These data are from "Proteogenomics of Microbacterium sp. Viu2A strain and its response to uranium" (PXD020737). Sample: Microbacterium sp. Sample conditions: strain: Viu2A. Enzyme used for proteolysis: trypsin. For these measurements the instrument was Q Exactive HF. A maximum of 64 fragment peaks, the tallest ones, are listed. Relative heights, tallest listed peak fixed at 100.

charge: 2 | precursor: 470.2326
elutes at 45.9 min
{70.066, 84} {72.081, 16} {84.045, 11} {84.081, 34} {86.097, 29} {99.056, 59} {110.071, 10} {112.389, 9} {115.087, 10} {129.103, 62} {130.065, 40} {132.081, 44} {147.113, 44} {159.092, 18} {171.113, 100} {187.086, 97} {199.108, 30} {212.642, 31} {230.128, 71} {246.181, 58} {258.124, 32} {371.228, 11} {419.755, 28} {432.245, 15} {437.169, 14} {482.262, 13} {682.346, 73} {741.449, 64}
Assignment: AWSYGEVK
P(correct): 0.99
Lower-ranked matches: none close
Mass error: +0.9 ppm
Matched intensity: 41%
Bonds covered: 4 of 7
Protein: DNA-directed RNA polymerase subunit beta' (rpoC, A0AAJ5VCT3)
Residues the ladder does not order: A1-W2, S3-Y4, G5-E6
Marked peaks: {"imm(V)": 72.081, "imm(E-H2O)": 84.045, "imm(K-NH3)": 84.081, "y1-H2O": 129.103, "y1": 147.113, "imm(W)": 159.092, "a2": 230.128, "y2": 246.181, "b2": 258.124, "y4": 432.245, "int(SYGE)": 437.169, "y6": 682.346}